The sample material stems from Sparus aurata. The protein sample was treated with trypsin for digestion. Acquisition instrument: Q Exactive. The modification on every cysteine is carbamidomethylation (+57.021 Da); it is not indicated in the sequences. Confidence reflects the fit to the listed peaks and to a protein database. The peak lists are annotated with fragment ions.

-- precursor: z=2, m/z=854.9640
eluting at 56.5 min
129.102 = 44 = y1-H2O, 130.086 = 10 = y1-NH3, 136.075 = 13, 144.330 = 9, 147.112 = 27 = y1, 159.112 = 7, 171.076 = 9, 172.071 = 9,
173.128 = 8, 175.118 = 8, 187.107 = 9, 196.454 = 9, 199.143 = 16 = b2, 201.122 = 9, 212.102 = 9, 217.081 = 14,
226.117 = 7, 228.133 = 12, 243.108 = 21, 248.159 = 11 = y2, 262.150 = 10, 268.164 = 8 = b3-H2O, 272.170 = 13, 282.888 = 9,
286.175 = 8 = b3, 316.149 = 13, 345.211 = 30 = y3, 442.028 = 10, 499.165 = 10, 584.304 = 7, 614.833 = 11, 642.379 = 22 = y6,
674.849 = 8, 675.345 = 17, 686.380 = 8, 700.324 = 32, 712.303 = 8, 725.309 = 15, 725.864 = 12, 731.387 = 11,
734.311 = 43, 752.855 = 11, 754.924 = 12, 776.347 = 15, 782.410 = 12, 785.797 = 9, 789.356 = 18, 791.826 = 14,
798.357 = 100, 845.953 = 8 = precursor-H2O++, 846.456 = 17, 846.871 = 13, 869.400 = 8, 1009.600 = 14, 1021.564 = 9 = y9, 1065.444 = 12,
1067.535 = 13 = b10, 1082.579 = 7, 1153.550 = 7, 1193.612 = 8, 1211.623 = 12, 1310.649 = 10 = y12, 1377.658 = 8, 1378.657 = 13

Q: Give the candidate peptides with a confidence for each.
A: VVSISSDHLEPVTPTK
Estimated probability: 90%
Other contenders: none
Apparently also in the isolation window: AELRDDPIISTHLTK (2+), giving 686.380 y6, 700.324 b6, 1009.600 y9, 1211.623 b11